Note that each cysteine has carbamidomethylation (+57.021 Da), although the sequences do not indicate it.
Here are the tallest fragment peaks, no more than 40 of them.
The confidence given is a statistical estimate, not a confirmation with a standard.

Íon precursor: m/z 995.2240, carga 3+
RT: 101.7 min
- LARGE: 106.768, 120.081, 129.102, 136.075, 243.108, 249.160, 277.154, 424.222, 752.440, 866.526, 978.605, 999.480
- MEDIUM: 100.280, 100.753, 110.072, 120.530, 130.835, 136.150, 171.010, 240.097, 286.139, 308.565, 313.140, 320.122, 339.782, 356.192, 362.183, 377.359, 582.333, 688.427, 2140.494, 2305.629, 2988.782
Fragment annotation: imm. H 110.07, imm. F 120.08, y(1)-H2O+ 129.10, imm. Y 136.08, NQ internal 243.11, a(2)+ 249.16, b(2)+ 277.15, LGD internal 286.14, LNQ internal 356.19, b(3)+ 424.22, y(5)+ 582.33, y(7)+ 752.44, y(9)+ 978.61
Assignment: LYFLNQLGDLSLSAAQSALLLGIGLQHK
How sure: possible

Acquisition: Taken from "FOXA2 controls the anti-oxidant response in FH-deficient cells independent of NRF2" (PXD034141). Sample from Mus musculus. Experimental condition: strain: Fh1-/- clone 1 cell line; material: cells; genotype: Fh1 knockout; time: 48 hours culture; extract: RIME immunoprecipitation, on-bead tryptic digest. The sample was digested using trypsin. Measured on Q Exactive HF (HCD).